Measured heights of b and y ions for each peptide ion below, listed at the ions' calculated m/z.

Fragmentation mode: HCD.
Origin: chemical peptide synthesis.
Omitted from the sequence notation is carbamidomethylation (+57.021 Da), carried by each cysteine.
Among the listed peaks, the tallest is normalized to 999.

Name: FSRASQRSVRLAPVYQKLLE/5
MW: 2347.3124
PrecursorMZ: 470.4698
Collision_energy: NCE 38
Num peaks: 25
148.060 519 y1
235.108 33 b2
261.145 171 y2
374.229 31 y3
391.209 49 b3
392.551 749 b10+++
417.222 74 b7++
430.246 326 b11+++
453.925 999 b12+++
486.276 720 b13+++
495.287 31 y8++
502.324 167 y4
519.299 414 b14+++
573.653 184 b15+++
587.348 26 y10++
588.323 50 b10++
616.339 192 b16+++
630.382 64 y5
644.865 64 b11++
659.038 94 b17+++
680.384 50 b12++
728.910 124 b13++
778.444 121 b14++
793.445 34 y6
859.976 50 b15++

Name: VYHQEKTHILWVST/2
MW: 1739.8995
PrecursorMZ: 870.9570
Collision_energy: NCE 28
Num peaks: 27
207.098 101 y2
263.139 48 b2
306.166 42 y3
400.198 603 b3
492.245 98 y4
512.254 78 b8++
528.257 157 b4
568.796 326 b9++
625.338 674 b10++
657.299 170 b5
671.362 73 y11++
718.378 999 b11++
739.891 195 y12++
767.912 801 b12++
785.394 98 b6
811.428 196 b13++
821.423 27 y13++
855.472 34 y7
886.442 47 b7
1023.501 140 b8
1084.615 38 y9
1136.585 230 b9
1213.658 49 y10
1249.669 317 b10
1341.716 62 y11
1435.748 33 b11
1478.775 22 y12

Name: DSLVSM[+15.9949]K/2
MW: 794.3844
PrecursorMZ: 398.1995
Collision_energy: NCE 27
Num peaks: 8
147.113 282 y1
203.066 313 b2
294.148 47 y2
297.170 59 y5++
316.150 115 b3
381.180 631 y3
480.249 999 y4
593.333 389 y5

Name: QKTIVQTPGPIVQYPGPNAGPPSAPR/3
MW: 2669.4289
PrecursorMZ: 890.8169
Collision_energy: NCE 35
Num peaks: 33
175.119 47 y1
257.161 30 b2
272.172 70 y2
312.677 16 y6++
343.209 37 y3
358.208 33 b3
430.241 22 y4
433.728 14 y9++
471.293 24 b4
482.254 96 y10++
510.765 50 y11++
525.801 19 b10++
527.294 67 y5
559.291 326 y12++
570.361 35 b5
582.343 42 b11++
624.346 202 y6
631.877 15 b12++
640.823 56 y13++
681.368 292 y7
698.420 21 b6
752.405 129 y8
799.467 51 b7
866.448 61 y9
953.541 44 b9
963.501 113 y10
1020.522 281 y11
1117.575 999 y12
1163.678 30 b11
1262.747 42 b12
1280.638 142 y13
1408.697 55 y14
1507.765 22 y15

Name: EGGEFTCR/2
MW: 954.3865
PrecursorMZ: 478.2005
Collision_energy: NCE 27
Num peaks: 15
175.119 124 y1
187.071 548 b2
244.093 85 b3
292.136 82 y4++
335.150 391 y2
356.658 8 y5++
373.135 23 b4
385.169 9 y6++
413.679 12 y7++
436.197 999 y3
520.204 3 b5
583.266 992 y4
712.308 70 y5
769.330 156 y6
826.351 94 y7

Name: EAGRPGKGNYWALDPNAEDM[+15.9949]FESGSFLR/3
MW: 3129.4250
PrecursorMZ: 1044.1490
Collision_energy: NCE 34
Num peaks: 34
175.119 447 y1
201.087 82 b2
288.203 144 y2
414.210 768 b4
434.225 55 b9++
435.271 176 y3
511.262 56 b5
515.757 67 b10++
522.303 126 y4
568.284 73 b6
579.325 408 y5
608.797 118 b11++
644.315 400 b12++
666.357 948 y6
696.379 191 b7
700.857 226 b13++
753.400 75 b8
758.371 657 b14++
795.400 602 y7
808.357 345 y14++
867.443 244 b9
942.468 665 y8
1030.506 228 b10
1089.503 250 y9
1204.530 270 y10
1216.586 154 b11
1287.623 210 b12
1333.573 216 y11
1400.707 223 b13
1404.610 129 y12
1515.734 999 b14
1518.653 112 y13
1615.706 373 y14
1730.733 77 y15

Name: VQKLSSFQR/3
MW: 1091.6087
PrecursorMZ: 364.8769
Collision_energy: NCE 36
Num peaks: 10
175.119 496 y1
225.627 10 y3++
228.134 65 b2
303.178 321 y2
450.246 269 y3
469.313 10 b4
537.278 373 y4
624.310 999 y5
737.394 798 y6
865.489 40 y7